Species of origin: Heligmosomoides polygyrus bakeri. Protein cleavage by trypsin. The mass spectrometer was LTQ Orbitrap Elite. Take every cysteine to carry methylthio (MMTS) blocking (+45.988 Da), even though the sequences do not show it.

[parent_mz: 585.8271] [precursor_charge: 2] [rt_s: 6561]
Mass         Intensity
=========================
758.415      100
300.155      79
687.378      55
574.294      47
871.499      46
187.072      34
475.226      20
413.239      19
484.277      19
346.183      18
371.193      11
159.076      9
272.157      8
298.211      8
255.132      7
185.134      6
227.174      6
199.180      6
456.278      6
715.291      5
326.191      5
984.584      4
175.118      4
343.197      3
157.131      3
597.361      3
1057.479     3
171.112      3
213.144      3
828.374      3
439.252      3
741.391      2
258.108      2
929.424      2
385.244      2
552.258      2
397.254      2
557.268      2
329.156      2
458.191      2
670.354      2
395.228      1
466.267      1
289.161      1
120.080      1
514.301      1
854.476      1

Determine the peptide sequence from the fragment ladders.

At charge 2+, a precursor m/z of 585.8271 gives a neutral mass of 1169.640 Da.

Reading from the C-terminal end, the y series starts at water plus a proton (19.018):
y1 175.118: +156.100 = R
y2 289.161: +114.043 = N
y3 346.183: +57.022 = G
y4 475.226: +129.043 = E
y5 574.294: +99.068 = V
y6 687.378: +113.084 = L/I
y7 758.415: +71.037 = A
y8 871.499: +113.084 = L/I
y9 984.584: +113.085 = L/I
From the final y ion to the whole peptide (MH+): 186.06 = possibly W, or A + D, or E + G

From the N-terminus, the b series, with one proton (1.007) as its origin:
b? 187.072: +186.065 = possibly W, or A + D, or E + G
b? 300.155: +113.083 = L/I
b? 413.239: +113.084 = L/I
b? 484.277: +71.038 = A
b? 597.361: +113.084 = L/I

So far the sequence reads (186.065 Da)LLALVEGNR, with masses in place of the unread parts. Read L as L or I.

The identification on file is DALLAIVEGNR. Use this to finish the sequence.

DA weighs 186.064, for the gap of 186.065.
Peptide mass: 1169.640 Da (calculated).

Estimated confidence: 99%
Fragment assignments:
  159.076 a2
  175.118 y1
  187.072 b2
  199.180 internal LL-CO
  227.174 internal LL
  272.157 a3
  289.161 y2
  298.211 internal ALL
  300.155 b3
  329.156 y3-NH3
  346.183 y3
  385.244 a4
  395.228 b4-H2O
  413.239 b4
  456.278 a5
  466.267 b5-H2O
  475.226 y4
  484.277 b5
  557.268 y5-NH3
  574.294 y5
  597.361 b6
  670.354 y6-NH3
  687.378 y6
  741.391 y7-NH3
  758.415 y7
  854.476 y8-NH3
  871.499 y8
  984.584 y9